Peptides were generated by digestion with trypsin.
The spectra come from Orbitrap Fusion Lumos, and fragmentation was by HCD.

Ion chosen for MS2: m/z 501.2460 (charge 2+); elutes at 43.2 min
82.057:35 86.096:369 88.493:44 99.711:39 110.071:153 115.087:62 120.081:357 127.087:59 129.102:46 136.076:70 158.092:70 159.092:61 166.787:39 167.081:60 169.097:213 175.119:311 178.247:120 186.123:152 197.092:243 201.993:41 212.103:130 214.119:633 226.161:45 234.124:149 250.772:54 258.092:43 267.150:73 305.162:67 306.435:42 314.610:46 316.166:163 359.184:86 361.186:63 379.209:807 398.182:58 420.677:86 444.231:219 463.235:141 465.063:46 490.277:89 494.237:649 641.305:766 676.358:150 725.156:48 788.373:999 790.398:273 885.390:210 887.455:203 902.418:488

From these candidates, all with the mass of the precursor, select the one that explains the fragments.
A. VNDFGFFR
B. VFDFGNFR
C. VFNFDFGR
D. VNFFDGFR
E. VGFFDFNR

D.

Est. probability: 99%
Peak annotations:
mz,ion
788.373,y(6)
379.209,y(3)
641.305,y(5)
494.237,y(4)
214.119,b(2)
902.418,y(7)
120.081,imm. F
175.119,y(1)
197.092,b(2)-NH3
885.390,y(7)-NH3
186.123,a(2)
158.092,y(1)-NH3
305.162,y(2)-NH3
361.186,b(3)